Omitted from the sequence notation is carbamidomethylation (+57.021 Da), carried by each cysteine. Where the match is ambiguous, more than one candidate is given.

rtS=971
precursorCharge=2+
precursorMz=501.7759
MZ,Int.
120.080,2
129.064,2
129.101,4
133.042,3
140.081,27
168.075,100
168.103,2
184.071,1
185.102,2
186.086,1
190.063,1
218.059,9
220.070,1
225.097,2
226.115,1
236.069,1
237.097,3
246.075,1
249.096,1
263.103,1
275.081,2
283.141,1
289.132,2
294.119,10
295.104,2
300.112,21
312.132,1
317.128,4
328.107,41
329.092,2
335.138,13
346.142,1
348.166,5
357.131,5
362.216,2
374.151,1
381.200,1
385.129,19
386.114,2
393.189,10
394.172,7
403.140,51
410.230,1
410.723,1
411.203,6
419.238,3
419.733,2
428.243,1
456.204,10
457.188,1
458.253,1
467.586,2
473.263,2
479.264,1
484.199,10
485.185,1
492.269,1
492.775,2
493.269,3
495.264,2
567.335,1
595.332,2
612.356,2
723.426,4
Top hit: SHRTLKNF
ID confidence: 90%
Monoisotopic mass: 1001.5407 Da; Precursor mass error: -3.4 ppm; Share of listed intensity explained: 6%; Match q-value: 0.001; Species: Homo sapiens; Precursor neutral mass: 1001.537 Da
Identified fragments:
723.426  b6
419.238  b7(2+)
493.269  precursor-NH3(2+)
492.775  precursor-H2O(2+)
225.097  b2
362.216  b6(2+)
120.080  imm(F)
595.332  b5
567.335  a5
410.723  b7-NH3(2+)
410.230  b7-H2O(2+)
381.200  b3
263.103  y2-NH3

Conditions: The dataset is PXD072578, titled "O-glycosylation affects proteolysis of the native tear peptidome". Sample origin: Homo sapiens. Sample details: material: tear fluid; extract: endogenous peptides (10 kDa filtrate). Which protease was used? None; the peptides were measured undigested. Note that the data were acquired on Orbitrap Eclipse with HCD fragmentation.